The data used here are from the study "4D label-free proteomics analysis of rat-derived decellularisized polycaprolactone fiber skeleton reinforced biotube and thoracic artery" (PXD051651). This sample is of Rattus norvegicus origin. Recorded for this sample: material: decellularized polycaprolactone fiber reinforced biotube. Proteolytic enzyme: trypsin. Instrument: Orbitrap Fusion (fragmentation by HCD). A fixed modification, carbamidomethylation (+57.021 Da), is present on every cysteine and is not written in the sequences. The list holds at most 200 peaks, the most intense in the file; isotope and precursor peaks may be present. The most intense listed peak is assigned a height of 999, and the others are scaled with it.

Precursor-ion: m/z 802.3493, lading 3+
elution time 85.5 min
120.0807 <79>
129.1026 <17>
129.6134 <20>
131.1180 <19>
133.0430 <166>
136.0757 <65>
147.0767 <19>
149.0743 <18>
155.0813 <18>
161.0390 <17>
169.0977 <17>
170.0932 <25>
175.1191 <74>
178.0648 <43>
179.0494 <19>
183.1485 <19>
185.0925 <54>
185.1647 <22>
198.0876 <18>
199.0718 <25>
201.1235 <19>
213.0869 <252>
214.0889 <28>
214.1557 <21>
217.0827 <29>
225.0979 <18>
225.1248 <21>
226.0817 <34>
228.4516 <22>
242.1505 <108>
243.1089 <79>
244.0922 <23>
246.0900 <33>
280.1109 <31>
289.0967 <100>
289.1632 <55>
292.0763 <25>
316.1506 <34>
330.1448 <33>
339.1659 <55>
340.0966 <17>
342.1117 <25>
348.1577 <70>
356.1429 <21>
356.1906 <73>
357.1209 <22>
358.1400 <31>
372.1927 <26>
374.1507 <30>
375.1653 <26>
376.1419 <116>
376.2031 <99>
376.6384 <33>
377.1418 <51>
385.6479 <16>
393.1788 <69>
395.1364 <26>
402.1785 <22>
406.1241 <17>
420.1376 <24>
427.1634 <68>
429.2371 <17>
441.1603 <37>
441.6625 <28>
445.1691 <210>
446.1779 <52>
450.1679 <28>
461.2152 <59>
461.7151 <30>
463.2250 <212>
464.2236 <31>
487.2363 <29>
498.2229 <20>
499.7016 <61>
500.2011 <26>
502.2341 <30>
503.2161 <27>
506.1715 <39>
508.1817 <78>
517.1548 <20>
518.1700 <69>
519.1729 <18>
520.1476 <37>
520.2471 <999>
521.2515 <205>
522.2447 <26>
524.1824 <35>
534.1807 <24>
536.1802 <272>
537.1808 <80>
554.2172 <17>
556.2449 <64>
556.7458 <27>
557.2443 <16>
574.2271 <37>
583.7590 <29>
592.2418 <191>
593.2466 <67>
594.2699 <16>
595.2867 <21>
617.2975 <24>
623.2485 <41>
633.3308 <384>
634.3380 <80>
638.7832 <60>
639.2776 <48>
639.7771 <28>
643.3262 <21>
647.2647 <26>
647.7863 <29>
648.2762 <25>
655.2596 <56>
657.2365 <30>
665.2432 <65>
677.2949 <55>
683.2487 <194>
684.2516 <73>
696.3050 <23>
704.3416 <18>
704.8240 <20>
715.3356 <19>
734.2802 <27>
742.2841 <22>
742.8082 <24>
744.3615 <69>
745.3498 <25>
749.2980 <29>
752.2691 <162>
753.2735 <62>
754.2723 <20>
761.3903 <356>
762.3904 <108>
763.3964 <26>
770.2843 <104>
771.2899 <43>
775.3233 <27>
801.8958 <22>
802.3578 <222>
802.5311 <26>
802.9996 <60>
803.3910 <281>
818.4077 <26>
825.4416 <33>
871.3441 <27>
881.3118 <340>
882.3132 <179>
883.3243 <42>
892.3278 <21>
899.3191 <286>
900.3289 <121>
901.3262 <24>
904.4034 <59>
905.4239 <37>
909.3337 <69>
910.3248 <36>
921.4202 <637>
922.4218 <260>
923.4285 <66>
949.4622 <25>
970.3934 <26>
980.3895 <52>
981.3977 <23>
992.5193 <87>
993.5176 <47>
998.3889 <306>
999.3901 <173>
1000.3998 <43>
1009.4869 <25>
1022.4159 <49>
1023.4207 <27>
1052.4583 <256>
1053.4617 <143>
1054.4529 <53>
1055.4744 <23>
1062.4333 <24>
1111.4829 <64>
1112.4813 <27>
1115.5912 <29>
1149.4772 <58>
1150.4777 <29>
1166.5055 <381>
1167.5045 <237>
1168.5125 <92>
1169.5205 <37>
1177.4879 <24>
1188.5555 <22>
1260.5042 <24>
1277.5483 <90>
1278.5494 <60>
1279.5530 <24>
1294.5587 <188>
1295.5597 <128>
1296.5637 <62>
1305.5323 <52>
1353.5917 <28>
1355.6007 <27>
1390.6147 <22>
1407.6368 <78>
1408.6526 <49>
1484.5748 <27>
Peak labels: y1 175.12 | y2 289.16 | y4 463.23 | y5 520.25 | y6 633.33 | y7 761.39 | y8 921.42 | y8²⁺ 461.22 | y9 1052.46 | y10 1166.51 | y10²⁺ 583.76 | y11 1294.56 | y11²⁺ 647.79 | y12 1407.64 | b2 213.09 | b4 536.18 | b5 683.25 | b6 770.28 | b7 899.32 | b8 998.39 | b9 1111.48 | b11 1353.59 | y5-H2O 502.23 | y5-NH3 503.22 | y7-NH3 744.36 | y7-H2O²⁺ 372.19 | y8-NH3 904.40 | y10-NH3 1149.48 | y11-NH3 1277.55 | y11-H2O²⁺ 638.78 | y12-NH3 1390.61 | y13-NH3²⁺ 745.35 | b3-H2O 358.14 | b4-H2O 518.17 | b5-H2O 665.24 | b6-H2O 752.27 | b7-H2O 881.31 | b8-H2O 980.39 | a2 185.09 | a3 348.16 | a6 742.28 | a8 970.39 | internal SE-H2O 199.07 | internal LQ-CO 214.16 | internal SE 217.08 | internal LQ 242.15 | internal QN 243.11 | internal NM 246.09 | internal CQ 289.10 | internal MC 292.08 | internal SEV 316.15 | internal LQN 356.19 | internal QNM 374.15 | internal CFS 395.14 | internal CQI 402.18 | internal NMC 406.12 | internal MCQ 420.14 | internal SEVL 429.24 | internal LQNM 487.24 | internal CFSE 524.18 | internal QNMC 534.18 | Imm-F 120.08 | Imm-C(cam) 133.04 | Imm-Y 136.08 | b2 isotope 214.09 | y8²⁺ isotope 461.72 | b4-H2O isotope 519.17 | y5 isotope 521.25 | b4 isotope 537.18 | y6 isotope 634.34 | b5 isotope 684.25 | b6-H2O isotope 753.27 | b6-H2O 2nd isotope 754.27 | y7 isotope 762.39 | y7 2nd isotope 763.40 | b6 isotope 771.29 | b7-H2O isotope 882.31 | b7-H2O 2nd isotope 883.32 | b7 isotope 900.33 | b7 2nd isotope 901.33 | y8 isotope 922.42 | y8 2nd isotope 923.43 | b8-H2O isotope 981.40 | b8 isotope 999.39 | b8 2nd isotope 1000.40 | y9 isotope 1053.46 | b9 isotope 1112.48 | y10-NH3 isotope 1150.48 | y10 isotope 1167.50 | y10 2nd isotope 1168.51 | y10 3rd isotope 1169.52 | y11-NH3 isotope 1278.55 | y11-NH3 2nd isotope 1279.55 | y11 isotope 1295.56 | y11 2nd isotope 1296.56
Best candidate: (+26.02)-EGYCFSEVLQNMCQIGSSNR 85%; something else 15%
Theoretical neutral mass: 2404.0246 Da; Explained intensity: 70%; Bonds covered: 16 of 19; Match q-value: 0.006; Neutral mass: 2404.026 Da; Residues the ladder does not order: E1-G2, Y3-C4